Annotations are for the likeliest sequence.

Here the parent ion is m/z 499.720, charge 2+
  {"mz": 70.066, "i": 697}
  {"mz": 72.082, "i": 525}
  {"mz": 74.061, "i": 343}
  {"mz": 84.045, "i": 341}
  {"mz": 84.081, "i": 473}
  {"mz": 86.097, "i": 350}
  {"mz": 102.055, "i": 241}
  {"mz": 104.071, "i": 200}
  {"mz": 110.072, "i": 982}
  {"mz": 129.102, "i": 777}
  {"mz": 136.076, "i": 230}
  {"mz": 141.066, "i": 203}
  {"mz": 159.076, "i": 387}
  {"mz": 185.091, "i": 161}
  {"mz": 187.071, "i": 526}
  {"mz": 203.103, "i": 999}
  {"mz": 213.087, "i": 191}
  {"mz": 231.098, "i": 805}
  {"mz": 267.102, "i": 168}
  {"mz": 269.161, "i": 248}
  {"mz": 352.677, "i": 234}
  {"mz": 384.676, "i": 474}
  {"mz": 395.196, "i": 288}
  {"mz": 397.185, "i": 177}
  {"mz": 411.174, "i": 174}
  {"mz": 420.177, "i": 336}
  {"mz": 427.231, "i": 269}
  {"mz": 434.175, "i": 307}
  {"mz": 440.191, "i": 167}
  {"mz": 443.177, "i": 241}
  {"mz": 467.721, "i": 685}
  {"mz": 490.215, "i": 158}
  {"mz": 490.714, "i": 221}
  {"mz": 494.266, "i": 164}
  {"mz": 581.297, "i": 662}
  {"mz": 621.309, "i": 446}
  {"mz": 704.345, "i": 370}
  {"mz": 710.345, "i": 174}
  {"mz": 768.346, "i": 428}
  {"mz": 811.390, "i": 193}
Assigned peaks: a1 (74.06) | Imm-E-H2O (84.05) | Imm-L/I (86.10) | Imm-E (102.06) | Imm-H (110.07) | internal-GT-H2O (141.07) | internal-GT (159.08) | a2 (203.10) | b2-H2O (213.09) | b2 (231.10) | y2 (269.16) | y7-CH4SO²⁺ (352.68) | y7²⁺ (384.68) | y4 (427.23) | b8²⁺ (434.18) | y8-H2O²⁺ (440.19) | p-CH4SO²⁺ (467.72) | p-H2O²⁺ (490.71) | y6 (621.31) | y7-CH4SO (704.35) | y7 (768.35)
Suggested sequence: TEM[+15.9949]GHGTHL
Estimated probability: 99%
Chemical formula: C40H63N13O15S; Calculated monoisotopic mass: 997.4287 Da; Explained intensity: 58%; Residues the ladder does not order: T1-E2, G4-H5, G6-T7

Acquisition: The sample is from Homo sapiens. Sample details: strain: HMy2.C1R transfected with HLA-B*40:02; material: B lymphoblastoid cells; extract: HLA class I-bound peptides (W6/32 immunoaffinity, acid elution). Which protease was used? None; the peptides were measured undigested. Precursors were fragmented using HCD; instrument: Q Exactive.